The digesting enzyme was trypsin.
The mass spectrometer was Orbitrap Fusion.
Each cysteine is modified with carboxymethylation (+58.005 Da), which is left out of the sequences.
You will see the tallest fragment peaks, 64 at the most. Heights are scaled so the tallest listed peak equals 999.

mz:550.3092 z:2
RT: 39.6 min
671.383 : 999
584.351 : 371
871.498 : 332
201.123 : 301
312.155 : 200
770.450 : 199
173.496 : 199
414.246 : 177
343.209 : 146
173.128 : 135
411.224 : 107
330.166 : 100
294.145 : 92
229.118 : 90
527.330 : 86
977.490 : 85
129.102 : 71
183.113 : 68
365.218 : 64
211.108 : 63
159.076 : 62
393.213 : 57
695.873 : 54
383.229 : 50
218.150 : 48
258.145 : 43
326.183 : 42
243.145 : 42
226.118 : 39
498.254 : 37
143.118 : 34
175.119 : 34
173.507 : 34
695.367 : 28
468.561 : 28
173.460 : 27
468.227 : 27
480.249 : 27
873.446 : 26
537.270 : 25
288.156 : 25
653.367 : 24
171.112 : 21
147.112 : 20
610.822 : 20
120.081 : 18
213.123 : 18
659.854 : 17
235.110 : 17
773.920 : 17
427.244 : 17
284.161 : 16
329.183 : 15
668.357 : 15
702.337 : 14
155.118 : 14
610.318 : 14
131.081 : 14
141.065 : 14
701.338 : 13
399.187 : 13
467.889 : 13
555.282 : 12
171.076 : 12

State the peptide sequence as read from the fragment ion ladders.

The precursor appears at m/z 550.3092 with charge 2+; its neutral mass is 1098.604 Da.

y series, read from the C-terminus, beginning at water plus a proton (19.018):
y1 175.119: +156.101 = R
y3 343.209: +168.090 = a mass that would fit A + P
y4 414.246: +71.037 = A
y5 527.330: +113.084 = L/I
y6 584.351: +57.021 = G
y7 671.383: +87.032 = S
y8 770.450: +99.067 = V
y9 871.498: +101.048 = T
Remainder from the last y ion to MH+: 228.11 = a mass that would fit D + L/I, or E + V, or M + P

b ladder from the N-terminus, baseline proton = 1.007:
b2 229.118: +228.111 = a mass that would fit D + L/I, or E + V, or M + P
b3 330.166: +101.048 = T

Result: <gap 228.111>TVSGLA<gap 168.090>R, incomplete where a mass is shown. L is written for L/I.

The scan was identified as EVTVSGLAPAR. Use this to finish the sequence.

EV accounts for the 228.111 gap (calc. 228.111).
PA accounts for the 168.090 gap (calc. 168.090).
Total: 1098.603 Da calculated, 1098.604 Da from the precursor.

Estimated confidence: almost certain, 99%
Peak labels: {"671.383": "y7", "584.351": "y6", "871.498": "y9", "201.123": "a2", "312.155": "b3-H2O", "770.450": "y8", "414.246": "y4", "343.209": "y3", "411.224": "b4-H2O", "330.166": "b3", "229.118": "b2", "527.330": "y5", "211.108": "b2-H2O", "258.145": "int(SGL)", "326.183": "y3-NH3", "498.254": "b5-H2O", "143.118": "int(GL-CO)", "175.119": "y1", "288.156": "int(TVS)", "653.367": "y7-H2O", "171.112": "int(GL)", "427.244": "y9-H2O^2", "329.183": "int(SGLA)", "668.357": "b7-H2O", "555.282": "b6-H2O"}